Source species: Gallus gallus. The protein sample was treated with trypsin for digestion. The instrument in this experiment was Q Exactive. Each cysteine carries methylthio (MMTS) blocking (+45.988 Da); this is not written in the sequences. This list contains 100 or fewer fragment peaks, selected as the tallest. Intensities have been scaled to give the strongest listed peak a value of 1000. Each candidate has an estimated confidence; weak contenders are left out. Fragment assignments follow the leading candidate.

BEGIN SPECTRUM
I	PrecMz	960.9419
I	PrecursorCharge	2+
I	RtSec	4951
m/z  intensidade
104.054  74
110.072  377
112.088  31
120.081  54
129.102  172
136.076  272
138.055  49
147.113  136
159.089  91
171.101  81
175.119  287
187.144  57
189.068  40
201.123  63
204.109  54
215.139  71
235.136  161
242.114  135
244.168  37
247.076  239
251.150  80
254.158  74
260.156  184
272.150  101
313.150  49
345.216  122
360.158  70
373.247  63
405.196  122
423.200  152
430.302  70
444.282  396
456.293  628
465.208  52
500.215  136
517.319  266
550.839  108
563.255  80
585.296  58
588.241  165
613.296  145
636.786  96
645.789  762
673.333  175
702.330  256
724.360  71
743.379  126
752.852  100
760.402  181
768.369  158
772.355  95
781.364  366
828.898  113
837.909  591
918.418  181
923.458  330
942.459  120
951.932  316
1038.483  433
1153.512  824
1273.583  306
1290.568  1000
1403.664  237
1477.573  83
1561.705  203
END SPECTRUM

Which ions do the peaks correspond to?
y1 +R 175.12, y7 760.40, y8 +Y 923.46, y9 +D 1038.48, y10 +D 1153.51, y11 +H 1290.57, y11^2 645.79, y12 +L 1403.66, y12^2 702.33, y13^2 +T 752.85, y14 +G 1561.71, y14^2 781.36, y15^2 +I 837.91, b2 +MD 247.08, b3 +I 360.16, b7 768.37, b13 1477.57, y11-H2O^2 636.79, y14-H2O^2 772.36, y15-H2O^2 828.90, b5-H2O 500.22, b6-H2O 613.30, precursor-H2O^2 951.93, TL-CO internal 187.14, TL internal 215.14, LH internal 251.15, Imm-M 104.05, Imm-H 110.07, Imm-R-NH3 112.09, Imm-Y 136.08

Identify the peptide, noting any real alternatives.
MDIGTLHDDYSNDVVAR, confident